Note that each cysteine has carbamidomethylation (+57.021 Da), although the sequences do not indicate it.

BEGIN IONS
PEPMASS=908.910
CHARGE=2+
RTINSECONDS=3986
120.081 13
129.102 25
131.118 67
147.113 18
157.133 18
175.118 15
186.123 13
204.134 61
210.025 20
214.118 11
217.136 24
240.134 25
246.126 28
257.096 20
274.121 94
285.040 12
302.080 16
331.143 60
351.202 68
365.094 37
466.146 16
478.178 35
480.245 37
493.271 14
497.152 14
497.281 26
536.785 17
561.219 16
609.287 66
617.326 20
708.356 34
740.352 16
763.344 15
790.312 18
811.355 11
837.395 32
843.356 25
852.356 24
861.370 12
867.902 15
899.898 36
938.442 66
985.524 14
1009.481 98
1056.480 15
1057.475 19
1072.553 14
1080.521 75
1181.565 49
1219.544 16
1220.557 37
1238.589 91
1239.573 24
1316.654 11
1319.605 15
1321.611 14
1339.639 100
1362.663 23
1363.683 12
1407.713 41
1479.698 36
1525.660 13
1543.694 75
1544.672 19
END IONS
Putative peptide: LCGM[Oxidation]TGTAATEVEEFGK - near certain, 99%
Elemental formula: C75H121N19O29S2
Theoretical neutral mass: 1815.8019 Da
Protein's organism: Marchantia polymorpha
Precursor neutral mass: 1815.805 Da
Residues whose order the peaks leave open: L1-C2
Fragment ions: 1339.64 y13, 1009.48 y9, 274.12 b2, 1238.59 y12, 1080.52 y10, 1543.69 y15, 351.20 y3, 938.44 y8, 609.29 y5, 204.13 y2, 331.14 b3, 1181.57 y11, 365.09 int(CGM[Oxidation]), 480.25 y4, 899.90 p-H2O(2+), 1479.70 y15-CH4SO, 478.18 b4, 708.36 y6, 837.40 y7, 246.13 a2, 129.10 y1-H2O, 843.36 y16-H2O(2+), 147.11 y1, 561.22 b5-H2O, 763.34 y15-H2O(2+), 186.12 y2-H2O, 120.08 F immonium

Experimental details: The sample derives from Marchantia polymorpha. Recorded for this sample: run type: fraction series; material: thallus with rhizoids; pooled conditions: Tak-1, Tak-2, Mpfer-1, Mpmri-1; extract: strong cation exchange fractionation; fraction: SCX fraction 5. Digest: trypsin. Fragmentation: HCD; instrument: Q Exactive Plus.